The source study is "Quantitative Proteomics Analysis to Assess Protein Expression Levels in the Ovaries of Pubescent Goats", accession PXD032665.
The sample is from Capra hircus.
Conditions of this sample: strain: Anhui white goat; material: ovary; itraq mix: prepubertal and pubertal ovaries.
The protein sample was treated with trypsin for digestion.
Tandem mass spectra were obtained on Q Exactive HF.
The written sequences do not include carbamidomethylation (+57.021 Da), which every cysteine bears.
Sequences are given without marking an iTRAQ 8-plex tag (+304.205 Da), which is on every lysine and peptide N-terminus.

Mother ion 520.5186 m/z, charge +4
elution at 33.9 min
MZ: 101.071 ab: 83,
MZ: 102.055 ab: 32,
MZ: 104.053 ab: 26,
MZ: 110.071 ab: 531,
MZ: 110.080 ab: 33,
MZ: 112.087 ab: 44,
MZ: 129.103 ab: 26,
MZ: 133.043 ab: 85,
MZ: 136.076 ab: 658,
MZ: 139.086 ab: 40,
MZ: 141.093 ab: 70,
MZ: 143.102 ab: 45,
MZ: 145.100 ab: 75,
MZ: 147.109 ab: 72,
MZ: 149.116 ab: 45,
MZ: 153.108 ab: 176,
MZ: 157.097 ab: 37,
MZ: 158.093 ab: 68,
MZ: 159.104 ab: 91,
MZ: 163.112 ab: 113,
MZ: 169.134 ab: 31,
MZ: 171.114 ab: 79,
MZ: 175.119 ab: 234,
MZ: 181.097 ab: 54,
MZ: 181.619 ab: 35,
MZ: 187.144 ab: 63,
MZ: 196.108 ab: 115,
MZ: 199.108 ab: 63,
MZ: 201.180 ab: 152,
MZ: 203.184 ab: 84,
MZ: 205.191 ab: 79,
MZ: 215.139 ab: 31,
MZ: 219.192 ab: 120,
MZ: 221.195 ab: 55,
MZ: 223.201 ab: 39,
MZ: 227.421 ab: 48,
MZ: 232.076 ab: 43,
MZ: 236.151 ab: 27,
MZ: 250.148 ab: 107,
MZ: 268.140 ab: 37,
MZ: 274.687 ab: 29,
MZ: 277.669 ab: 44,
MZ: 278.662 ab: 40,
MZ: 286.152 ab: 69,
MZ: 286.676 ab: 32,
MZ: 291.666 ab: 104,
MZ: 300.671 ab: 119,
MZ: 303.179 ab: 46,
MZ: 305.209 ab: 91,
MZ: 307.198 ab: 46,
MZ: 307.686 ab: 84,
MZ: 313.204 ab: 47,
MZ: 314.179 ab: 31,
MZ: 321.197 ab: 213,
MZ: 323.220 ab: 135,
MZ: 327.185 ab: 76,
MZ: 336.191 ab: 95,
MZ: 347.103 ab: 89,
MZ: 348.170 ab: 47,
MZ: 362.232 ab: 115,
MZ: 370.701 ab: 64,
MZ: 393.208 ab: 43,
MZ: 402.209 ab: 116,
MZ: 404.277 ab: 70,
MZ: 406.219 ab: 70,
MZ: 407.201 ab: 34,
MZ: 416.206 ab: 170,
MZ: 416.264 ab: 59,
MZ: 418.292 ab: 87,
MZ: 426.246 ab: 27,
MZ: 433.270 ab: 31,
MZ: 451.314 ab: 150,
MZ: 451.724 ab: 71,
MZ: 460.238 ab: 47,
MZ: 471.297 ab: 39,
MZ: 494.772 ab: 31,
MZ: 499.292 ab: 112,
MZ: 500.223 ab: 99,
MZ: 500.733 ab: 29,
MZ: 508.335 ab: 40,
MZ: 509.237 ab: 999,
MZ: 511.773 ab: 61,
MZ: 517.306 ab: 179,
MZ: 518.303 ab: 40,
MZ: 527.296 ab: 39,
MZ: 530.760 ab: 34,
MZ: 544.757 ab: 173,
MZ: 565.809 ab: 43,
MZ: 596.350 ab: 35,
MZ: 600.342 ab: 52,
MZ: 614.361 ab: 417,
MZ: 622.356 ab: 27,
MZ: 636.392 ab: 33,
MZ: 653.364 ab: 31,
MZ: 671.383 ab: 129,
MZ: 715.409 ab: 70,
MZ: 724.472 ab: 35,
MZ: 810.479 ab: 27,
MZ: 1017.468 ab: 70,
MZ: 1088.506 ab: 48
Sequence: GHTACADAYLTPTIQR
Posterior probability: 0.99
Modifications: only the fixed ones; Molecular formula: C82[13C]7H143N26[15N]O28S; Theoretical neutral mass: 2078.0522 Da; Backbone bonds with an ion: 14 of 15; Precursor neutral mass: 2078.045 Da
Matched peaks: imm(Q) (101.071), imm(H) (110.071), imm(R-NH3) (112.087), imm(C(cam)) (133.043), imm(Y) (136.076), y1-NH3 (158.093), internal TP-CO (171.114), y1 (175.119), internal TP-H2O (181.097), internal LT-CO (187.144), internal TP (199.108), internal LT (215.139), internal AC (232.076), b2++ (250.148), y2-NH3 (286.152), b3-H2O++ (291.666), b3++ (300.671), y2 (303.179), y5++ (307.686), b4-H2O++ (327.185), b4++ (336.191), internal CAD (347.103), b1 (362.232), b5-H2O++ (407.201), b5++ (416.206), y3 (416.264), b6++ (451.724), a2 (471.297), b2 (499.292), b7++ (509.237), y4 (517.306), b8++ (544.757), y5-H2O (596.350), b3 (600.342), y5 (614.361), b4-H2O (653.364), b4 (671.383), y6 (715.409), y7-H2O (810.479), b7 (1017.468), b8 (1088.506)